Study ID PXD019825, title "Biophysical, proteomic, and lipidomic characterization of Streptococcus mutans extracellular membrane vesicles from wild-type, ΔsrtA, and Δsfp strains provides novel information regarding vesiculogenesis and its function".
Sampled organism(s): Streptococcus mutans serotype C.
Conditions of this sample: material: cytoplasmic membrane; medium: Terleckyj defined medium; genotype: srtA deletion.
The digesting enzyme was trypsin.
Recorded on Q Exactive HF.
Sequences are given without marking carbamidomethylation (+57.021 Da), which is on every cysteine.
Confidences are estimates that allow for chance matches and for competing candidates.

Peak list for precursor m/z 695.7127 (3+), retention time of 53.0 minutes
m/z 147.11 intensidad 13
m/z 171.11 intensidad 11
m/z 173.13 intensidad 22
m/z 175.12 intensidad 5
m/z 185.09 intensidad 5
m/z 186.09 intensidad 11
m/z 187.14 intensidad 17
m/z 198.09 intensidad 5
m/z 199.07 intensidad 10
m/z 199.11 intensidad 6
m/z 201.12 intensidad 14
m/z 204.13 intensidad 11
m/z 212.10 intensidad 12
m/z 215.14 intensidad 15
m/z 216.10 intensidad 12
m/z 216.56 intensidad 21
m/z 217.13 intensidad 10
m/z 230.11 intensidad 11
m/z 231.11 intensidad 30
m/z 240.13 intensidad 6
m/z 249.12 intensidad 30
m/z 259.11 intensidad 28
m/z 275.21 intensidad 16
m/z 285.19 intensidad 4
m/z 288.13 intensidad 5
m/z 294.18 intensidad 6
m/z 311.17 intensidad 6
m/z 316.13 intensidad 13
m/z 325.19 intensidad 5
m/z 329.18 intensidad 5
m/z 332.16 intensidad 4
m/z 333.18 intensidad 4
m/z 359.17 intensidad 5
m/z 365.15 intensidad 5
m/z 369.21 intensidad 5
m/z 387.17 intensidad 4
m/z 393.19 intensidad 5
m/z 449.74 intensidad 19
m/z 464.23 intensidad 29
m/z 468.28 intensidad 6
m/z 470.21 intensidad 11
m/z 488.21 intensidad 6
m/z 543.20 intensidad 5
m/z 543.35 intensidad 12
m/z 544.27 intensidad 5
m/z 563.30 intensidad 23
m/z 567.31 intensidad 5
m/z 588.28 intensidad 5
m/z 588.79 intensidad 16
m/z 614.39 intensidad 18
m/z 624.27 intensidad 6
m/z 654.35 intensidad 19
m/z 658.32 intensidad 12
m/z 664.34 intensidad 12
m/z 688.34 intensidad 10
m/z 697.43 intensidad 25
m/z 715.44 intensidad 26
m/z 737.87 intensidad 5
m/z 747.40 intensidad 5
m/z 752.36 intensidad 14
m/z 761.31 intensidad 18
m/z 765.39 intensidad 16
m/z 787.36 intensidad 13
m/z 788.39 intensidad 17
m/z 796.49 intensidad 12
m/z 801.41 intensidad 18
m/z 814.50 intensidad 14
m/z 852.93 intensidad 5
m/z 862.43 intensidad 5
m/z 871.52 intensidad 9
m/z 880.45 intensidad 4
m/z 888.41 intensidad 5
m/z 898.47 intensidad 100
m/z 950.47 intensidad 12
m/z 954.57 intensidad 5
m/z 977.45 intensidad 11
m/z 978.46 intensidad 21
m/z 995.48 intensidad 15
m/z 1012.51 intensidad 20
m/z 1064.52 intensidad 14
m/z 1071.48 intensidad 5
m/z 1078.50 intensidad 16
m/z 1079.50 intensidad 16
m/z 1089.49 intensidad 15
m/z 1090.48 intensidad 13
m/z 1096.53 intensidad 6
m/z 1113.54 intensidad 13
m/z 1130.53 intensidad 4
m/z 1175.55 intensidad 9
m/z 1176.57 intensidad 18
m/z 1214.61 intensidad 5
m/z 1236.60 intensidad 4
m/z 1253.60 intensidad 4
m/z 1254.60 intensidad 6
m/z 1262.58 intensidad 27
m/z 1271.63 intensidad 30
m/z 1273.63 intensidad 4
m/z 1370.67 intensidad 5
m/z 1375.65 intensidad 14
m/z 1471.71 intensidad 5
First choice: KTVTLATVGTTNPFSYEKK
Probability correct: 99%
Alternative assignments: none in contention
PTMs: none
Theoretical neutral mass: 2084.1154 Da
Intensity explained: 36%
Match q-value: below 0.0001
Annotated peaks: [(147.11, "y1"), (275.21, "y2"), (567.31, "y4"), (654.35, "y5"), (801.41, "y6"), (898.47, "y7"), (449.74, "y7 2+"), (1012.51, "y8"), (1113.54, "y9"), (1214.61, "y10"), (1271.63, "y11"), (543.35, "b5"), (614.39, "b6"), (715.44, "b7"), (814.50, "b8"), (871.52, "b9"), (880.45, "y7-H2O"), (995.48, "y8-NH3"), (1096.53, "y9-NH3"), (1253.60, "y11-H2O"), (1254.60, "y11-NH3"), (697.43, "b7-H2O"), (796.49, "b8-H2O"), (954.57, "b10-H2O"), (329.18, "ATVG internal"), (332.16, "PFS internal"), (359.17, "NPF internal"), (624.27, "PFSYE internal"), (752.36, "PFSYEK internal")]
Apparently also in the isolation window: ITPTDDGMIIEGK [z=2] - y2 204.13, b2 215.14, y3 333.18, y8 862.43, y9 977.45, y10 1078.50